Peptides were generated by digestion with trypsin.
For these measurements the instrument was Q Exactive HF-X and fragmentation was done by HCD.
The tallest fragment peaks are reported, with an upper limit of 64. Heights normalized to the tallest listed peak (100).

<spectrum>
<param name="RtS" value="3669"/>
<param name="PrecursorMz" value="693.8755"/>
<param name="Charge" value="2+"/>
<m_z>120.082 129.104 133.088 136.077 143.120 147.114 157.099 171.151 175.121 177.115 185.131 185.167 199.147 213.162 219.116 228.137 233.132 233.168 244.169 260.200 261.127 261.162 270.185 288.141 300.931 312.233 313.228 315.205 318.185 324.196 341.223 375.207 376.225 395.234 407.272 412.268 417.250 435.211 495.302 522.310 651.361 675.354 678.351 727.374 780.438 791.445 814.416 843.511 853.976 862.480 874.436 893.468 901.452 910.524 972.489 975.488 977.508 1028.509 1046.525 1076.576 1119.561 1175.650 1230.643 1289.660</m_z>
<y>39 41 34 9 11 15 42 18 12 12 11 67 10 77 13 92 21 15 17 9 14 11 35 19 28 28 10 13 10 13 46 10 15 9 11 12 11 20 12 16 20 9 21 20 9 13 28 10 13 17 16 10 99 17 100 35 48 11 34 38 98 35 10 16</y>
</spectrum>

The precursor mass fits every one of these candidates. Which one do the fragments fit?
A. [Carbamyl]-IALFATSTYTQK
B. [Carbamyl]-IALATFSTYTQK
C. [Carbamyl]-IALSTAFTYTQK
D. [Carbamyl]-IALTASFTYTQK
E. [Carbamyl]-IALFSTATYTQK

B. Matched b and y ions by option: 8 for A, 10 for B, 7 for C, 8 for D and 7 for E.

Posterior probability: 90%
Ion assignments: 147.114 y1 | 376.225 y3 | 727.374 y6 | 874.436 y7 | 975.488 y8 | 1046.525 y9 | 1230.643 y11 | 157.099 b1 | 228.137 b2 | 341.223 b3 | 412.268 b4 | 1028.509 y9-18 | 495.302 b5-18 | 129.104 a1 | 313.228 a3 | 120.082 Imm-F | 136.077 Imm-Y